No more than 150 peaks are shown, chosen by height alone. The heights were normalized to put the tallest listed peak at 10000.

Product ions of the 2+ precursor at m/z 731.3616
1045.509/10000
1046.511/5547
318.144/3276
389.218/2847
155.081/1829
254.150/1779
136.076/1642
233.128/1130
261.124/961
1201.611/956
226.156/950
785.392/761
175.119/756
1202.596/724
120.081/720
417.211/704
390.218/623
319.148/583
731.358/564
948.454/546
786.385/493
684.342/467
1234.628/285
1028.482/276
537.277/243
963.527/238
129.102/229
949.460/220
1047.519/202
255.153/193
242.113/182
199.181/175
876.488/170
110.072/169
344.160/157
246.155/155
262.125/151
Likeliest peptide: YPGVPYTFFSQR - 99%
Formula: C71H96N16O18 | Precursor mass error: -0.1 ppm | Measured neutral mass: 1460.709 Da | Order not fixed by the main ion series: Y1-P2, F9-Q11
Interpreted peaks:
120.081 → F immonium
136.076 → Y immonium
155.081 → int. PG
175.119 → y1
233.128 → a2
254.150 → int. PGV
255.153 → int. PGV 13C
261.124 → b2
262.125 → b2 13C
318.144 → b3
319.148 → b3 13C
389.218 → a4
390.218 → a4 13C
417.211 → b4
537.277 → y4
684.342 → y5
731.358 → precursor++
785.392 → y6
948.454 → y7
949.460 → y7 13C
1028.482 → y8-NH3
1045.509 → y8
1046.511 → y8 13C
1047.519 → y8 13C2

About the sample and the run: The peptides result from digestion with trypsin. MS instrument: Q Exactive.